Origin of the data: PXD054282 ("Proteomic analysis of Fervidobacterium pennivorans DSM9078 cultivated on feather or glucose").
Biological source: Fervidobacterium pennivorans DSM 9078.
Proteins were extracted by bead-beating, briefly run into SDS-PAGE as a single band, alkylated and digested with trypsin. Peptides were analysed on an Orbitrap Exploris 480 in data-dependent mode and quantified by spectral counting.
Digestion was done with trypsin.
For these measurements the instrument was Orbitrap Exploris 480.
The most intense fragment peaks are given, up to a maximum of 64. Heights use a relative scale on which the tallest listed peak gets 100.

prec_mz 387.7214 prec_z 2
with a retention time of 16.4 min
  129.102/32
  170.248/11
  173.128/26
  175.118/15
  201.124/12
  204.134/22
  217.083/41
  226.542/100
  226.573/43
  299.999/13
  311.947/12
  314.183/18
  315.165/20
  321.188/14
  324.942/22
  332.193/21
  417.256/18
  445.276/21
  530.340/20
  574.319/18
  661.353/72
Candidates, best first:
1. LSEIQGK	confident
PTMs: none
Theoretical neutral mass: 773.4283 Da
Matched intensity: 46%
Bonds covered: 5 of 6
Observed mass: 773.428 Da
Interpreted peaks: 129.102: y1-H2O, 173.128: a2, 201.124: b2, 204.134: y2, 314.183: y3-H2O, 315.165: y3-NH3, 332.193: y3, 445.276: y4, 574.319: y5, 661.353: y6